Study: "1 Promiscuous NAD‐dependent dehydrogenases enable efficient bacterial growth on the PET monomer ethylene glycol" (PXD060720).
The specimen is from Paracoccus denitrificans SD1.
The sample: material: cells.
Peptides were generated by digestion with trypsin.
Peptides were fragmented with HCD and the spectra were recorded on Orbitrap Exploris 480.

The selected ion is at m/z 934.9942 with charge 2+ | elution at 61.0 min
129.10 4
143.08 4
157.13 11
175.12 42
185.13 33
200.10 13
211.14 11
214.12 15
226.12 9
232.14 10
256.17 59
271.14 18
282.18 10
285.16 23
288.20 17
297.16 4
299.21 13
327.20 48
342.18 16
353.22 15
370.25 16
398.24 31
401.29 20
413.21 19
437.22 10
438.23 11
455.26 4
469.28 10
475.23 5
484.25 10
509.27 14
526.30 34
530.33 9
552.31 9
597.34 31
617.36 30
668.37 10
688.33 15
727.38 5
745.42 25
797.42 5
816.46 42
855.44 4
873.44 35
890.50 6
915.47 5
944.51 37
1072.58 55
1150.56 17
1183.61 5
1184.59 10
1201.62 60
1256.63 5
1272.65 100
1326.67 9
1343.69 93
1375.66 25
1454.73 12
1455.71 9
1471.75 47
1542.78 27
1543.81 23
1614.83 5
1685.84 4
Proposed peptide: ALAAAQAAEQQAQSELIR
Assignment confidence: very strong
PTMs: none
Calculated mass: 1867.9752 Da
Bonds covered: 16 of 17
Protein match: Efflux transporter, RND family, MFP subunit (Pden_2654, A1B5E7)
Neutral mass: 1867.974 Da
Order not shown by the fragments: A1-L2
Identified fragments: [(143.08, "int(AA)"), (157.13, "a2"), (175.12, "y1"), (185.13, "b2"), (200.10, "int(AQ)"), (214.12, "int(AAA)"), (256.17, "b3"), (271.14, "int(AAQ)"), (288.20, "y2"), (299.21, "a4"), (327.20, "b4"), (342.18, "int(AAAQ)"), (370.25, "a5"), (398.24, "b5"), (401.29, "y3"), (509.27, "b6-17"), (526.30, "b6"), (530.33, "y4"), (597.34, "b7"), (617.36, "y5"), (668.37, "b8"), (727.38, "y13-18(2+)"), (745.42, "y6"), (797.42, "b9"), (816.46, "y7"), (944.51, "y8"), (1072.58, "y9"), (1183.61, "y10-18"), (1184.59, "y10-17"), (1201.62, "y10"), (1272.65, "y11"), (1326.67, "y12-17"), (1343.69, "y12"), (1454.73, "y13-17"), (1471.75, "y13"), (1542.78, "y14")]